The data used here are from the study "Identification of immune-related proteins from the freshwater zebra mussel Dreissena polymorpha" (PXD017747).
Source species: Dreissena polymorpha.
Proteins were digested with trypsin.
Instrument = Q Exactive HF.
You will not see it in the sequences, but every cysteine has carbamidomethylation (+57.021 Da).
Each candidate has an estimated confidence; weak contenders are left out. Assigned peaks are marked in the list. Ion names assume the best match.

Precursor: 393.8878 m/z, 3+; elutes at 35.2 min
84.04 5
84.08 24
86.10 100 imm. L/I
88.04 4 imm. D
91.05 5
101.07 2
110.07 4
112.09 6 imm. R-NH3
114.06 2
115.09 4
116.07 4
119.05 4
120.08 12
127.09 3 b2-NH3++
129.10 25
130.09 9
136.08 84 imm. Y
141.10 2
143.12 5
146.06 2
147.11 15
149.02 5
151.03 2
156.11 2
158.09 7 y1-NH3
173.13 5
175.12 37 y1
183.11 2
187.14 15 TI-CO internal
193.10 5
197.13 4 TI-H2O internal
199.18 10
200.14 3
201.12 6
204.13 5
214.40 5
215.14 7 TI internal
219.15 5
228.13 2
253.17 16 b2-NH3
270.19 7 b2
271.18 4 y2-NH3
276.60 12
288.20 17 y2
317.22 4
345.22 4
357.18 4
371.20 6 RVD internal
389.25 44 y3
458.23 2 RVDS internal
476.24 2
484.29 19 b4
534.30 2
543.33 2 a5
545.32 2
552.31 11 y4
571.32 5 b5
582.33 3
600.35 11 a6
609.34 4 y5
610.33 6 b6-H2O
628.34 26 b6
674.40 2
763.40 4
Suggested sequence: IRVDSGYTIR, confident
Modified residues: none; Theoretical neutral mass: 1178.6408 Da; Error: +0.7 ppm; Explained intensity: 67%; Bonds covered: 7 of 9; Source protein: Vinculin (DPMN_012852, A0A9D4N7T8); Residues: 991-1000; Measured neutral mass: 1178.642 Da